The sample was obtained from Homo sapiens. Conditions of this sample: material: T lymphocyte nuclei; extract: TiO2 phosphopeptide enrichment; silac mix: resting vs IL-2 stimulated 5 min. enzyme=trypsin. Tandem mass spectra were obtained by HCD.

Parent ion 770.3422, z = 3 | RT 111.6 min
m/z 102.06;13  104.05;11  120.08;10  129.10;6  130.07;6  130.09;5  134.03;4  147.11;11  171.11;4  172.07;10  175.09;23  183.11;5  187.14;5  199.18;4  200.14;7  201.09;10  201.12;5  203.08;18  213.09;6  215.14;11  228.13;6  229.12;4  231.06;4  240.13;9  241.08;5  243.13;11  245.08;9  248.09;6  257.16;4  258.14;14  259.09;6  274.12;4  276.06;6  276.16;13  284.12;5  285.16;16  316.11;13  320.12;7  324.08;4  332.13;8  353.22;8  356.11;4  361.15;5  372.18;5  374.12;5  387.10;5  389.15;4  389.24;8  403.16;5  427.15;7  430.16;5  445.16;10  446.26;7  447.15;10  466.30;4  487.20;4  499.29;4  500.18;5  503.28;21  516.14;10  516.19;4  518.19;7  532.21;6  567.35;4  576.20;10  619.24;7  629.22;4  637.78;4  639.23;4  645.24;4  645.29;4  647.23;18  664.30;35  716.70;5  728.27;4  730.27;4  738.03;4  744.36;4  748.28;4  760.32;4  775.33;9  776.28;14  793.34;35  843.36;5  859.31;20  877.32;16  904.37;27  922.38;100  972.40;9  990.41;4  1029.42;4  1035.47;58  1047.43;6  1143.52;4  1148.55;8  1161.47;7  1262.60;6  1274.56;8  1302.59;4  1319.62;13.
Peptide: MAEDEAETIGN(+0.98)LIEEC(+57.02)GGLEK - confident, 99%
Calculated mass: 2308.0087 Da
Precursor error: -1.7 ppm
Matched intensity: 41%
Cleavages seen: 14 of 20
Protein: Importin subunit alpha-3 (KPNA4, O00629)
Neutral mass: 2308.005 Da
Explained peaks: 102.06 = E immonium, 104.05 = M immonium, 129.10 = y1-H2O, 130.07 = y2-NH3 2+, 130.09 = y1-NH3, 147.11 = y1, 175.09 = a2, 203.08 = b2, 228.13 = internal GGL, 258.14 = y2-H2O, 276.16 = y2, 316.11 = internal AED, 332.13 = b3, 356.11 = internal EDE-H2O, 372.18 = internal IEE, 374.12 = internal EDE, 389.24 = y3, 445.16 = internal AEDE, 446.26 = y4, 447.15 = b4, 503.28 = y5, 532.21 = internal IEEC(+57.02), 576.20 = b5, 619.24 = a6, 629.22 = b6-H2O, 647.23 = b6, 748.28 = a7, 775.33 = y7-NH3, 776.28 = b7, 859.31 = b8-H2O, 877.32 = b8, 904.37 = y8-NH3, 972.40 = b9-H2O, 990.41 = b9, 1029.42 = b10-H2O, 1047.43 = b10, 1262.60 = y11, 1302.59 = y12-NH3, 1319.62 = y12